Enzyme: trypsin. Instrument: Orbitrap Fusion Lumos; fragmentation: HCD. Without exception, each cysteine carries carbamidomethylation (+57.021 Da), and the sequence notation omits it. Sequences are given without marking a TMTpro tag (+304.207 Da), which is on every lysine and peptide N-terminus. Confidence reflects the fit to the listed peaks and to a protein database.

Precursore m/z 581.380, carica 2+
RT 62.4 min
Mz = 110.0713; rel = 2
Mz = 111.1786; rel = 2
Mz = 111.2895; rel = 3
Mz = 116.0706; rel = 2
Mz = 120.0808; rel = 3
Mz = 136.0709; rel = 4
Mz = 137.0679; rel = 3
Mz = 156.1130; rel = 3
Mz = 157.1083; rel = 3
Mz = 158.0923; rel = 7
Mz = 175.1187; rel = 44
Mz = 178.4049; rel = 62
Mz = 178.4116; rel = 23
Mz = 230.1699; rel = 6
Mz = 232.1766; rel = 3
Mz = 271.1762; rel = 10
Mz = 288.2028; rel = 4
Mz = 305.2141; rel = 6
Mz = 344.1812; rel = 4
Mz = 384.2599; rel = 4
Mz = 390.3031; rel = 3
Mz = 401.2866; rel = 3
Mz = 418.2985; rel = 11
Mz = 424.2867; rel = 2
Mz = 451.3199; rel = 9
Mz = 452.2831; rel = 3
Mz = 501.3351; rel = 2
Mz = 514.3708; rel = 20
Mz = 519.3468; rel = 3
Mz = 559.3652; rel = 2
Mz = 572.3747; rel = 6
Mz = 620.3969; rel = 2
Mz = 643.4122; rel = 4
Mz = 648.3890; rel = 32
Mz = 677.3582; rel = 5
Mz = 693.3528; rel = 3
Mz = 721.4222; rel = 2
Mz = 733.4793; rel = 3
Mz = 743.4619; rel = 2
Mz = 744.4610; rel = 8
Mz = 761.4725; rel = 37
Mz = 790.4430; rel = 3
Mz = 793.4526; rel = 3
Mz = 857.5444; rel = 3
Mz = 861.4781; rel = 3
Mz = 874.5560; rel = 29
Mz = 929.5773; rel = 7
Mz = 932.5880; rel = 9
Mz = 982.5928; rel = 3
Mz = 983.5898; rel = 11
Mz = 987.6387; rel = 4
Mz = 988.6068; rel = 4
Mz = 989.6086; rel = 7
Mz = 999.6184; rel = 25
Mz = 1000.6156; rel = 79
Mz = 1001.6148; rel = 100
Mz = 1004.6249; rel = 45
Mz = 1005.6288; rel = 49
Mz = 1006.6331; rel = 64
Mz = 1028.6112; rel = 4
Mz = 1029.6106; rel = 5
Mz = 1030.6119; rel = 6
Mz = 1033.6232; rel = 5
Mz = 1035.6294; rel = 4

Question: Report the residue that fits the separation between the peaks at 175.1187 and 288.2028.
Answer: With a residue mass of 113.0841, leucine or isoleucine (L/I) matches the gap of 113.0841.

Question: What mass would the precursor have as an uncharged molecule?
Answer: (m/z − 1.00728) × 2 = 1160.745 Da.

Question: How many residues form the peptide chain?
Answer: It has 7 residues.

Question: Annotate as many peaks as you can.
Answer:
  157.1083 y1-H2O
  158.0923 y1-NH3
  175.1187 y1
  271.1762 y2-NH3
  288.2028 y2
  305.2141 whole tag
  344.1812 TEL internal
  384.2599 y3-NH3
  390.3031 a1
  401.2866 y3
  418.2985 b1
  501.3351 b2-H2O
  514.3708 y4
  519.3468 b2
  572.3747 precursor-H2O^2+
  620.3969 a3
  643.4122 y5
  648.3890 b3
  733.4793 a4
  743.4619 b4-H2O
  744.4610 y6
  761.4725 b4
  874.5560 b5
  987.6387 b6

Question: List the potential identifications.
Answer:
  LTELLLR (0.99)